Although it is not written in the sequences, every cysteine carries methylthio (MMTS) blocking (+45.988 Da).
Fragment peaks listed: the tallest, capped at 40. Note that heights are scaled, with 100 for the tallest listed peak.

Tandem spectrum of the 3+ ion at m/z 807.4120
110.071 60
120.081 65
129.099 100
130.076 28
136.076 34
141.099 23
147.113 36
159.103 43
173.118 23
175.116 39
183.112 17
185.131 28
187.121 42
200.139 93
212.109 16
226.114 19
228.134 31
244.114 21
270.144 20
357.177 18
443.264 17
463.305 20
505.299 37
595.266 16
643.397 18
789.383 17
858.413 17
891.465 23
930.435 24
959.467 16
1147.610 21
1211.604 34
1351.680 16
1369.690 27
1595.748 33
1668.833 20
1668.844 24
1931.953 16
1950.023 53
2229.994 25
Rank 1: NIENPAIADIYTEHAHQVSVAK
Probability correct: 0.90
Mods: none | Chemical formula: C106H166N30O35 | Share of listed intensity explained: 35% | Bond coverage: 8 of 21 | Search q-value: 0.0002
Peak identities:
110.071 60 H immonium
120.081 65 ?
129.099 100 ?
130.076 28 ?
136.076 34 Y immonium
141.099 23 ?
147.113 36 y1+
159.103 43 ?
173.118 23 ?
175.116 39 ?
183.112 17 ?
185.131 28 ?
187.121 42 ?
200.139 93 a2+
212.109 16 ?
226.114 19 ?
228.134 31 b2+
244.114 21 ?
270.144 20 ?
357.177 18 b3+
443.264 17 ?
463.305 20 ?
505.299 37 ?
595.266 16 ?
643.397 18 ?
789.383 17 ?
858.413 17 ?
891.465 23 y16++
930.435 24 ?
959.467 16 b17++
1147.610 21 ?
1211.604 34 ?
1351.680 16 y12-H2O+
1369.690 27 y12+
1595.748 33 ?
1668.833 20 y15+
1668.844 24 ?
1931.953 16 ?
1950.023 53 y18+
2229.994 25 ?

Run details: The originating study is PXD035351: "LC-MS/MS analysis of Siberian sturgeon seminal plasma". In terms of species, the sample is from Acipenser baerii. Sample details: material: seminal plasma; treatment: LH-RH injection. Enzyme used for proteolysis: trypsin. MS instrument: Orbitrap Exploris 480.